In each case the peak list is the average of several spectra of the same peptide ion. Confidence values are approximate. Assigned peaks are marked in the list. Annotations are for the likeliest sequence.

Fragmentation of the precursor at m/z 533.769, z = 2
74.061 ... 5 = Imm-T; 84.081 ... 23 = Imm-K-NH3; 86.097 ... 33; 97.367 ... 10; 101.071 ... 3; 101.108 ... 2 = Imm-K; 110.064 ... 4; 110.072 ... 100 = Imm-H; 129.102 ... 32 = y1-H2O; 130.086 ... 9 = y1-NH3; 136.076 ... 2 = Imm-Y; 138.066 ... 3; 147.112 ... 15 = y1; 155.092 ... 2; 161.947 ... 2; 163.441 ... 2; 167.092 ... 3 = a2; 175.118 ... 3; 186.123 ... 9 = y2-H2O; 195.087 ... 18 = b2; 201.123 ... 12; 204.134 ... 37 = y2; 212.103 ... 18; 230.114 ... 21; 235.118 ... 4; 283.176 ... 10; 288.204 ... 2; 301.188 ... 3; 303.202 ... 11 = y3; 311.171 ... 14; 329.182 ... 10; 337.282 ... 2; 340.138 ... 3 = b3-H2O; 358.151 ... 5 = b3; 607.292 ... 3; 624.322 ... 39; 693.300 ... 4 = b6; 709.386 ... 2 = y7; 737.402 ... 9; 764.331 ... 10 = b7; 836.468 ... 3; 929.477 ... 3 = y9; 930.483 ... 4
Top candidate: HGYYTAAVGK, probability 0.99
PTMs: none
Chemical formula: C49H71N13O14
Explained intensity: 58%
Order not shown by the fragments: Y4-A6

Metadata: This sample is of Escherichia coli origin. Which fragmentation method? HCD.